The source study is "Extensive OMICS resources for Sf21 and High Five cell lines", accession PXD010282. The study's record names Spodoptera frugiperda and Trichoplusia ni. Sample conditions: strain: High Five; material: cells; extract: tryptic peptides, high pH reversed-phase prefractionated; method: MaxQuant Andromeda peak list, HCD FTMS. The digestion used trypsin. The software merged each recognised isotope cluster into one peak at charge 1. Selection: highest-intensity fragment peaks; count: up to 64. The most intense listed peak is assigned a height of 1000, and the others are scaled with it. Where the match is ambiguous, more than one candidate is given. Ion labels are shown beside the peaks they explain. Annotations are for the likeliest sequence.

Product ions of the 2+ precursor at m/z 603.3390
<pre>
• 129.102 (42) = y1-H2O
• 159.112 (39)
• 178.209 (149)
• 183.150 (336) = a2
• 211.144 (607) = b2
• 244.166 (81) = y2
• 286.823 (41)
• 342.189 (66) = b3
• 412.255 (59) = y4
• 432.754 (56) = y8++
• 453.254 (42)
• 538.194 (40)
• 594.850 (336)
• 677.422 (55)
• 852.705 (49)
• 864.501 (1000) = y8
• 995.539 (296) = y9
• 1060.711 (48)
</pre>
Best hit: PLMPVQQPAPK - 85%; else something unlisted - 15%
Calculated mass: 1204.6638 Da
Mass error: -0.3 ppm
Intensity explained: 76%
Stretches of unproven order: P1-L2, P4-Q7, P8-A9, P10-K11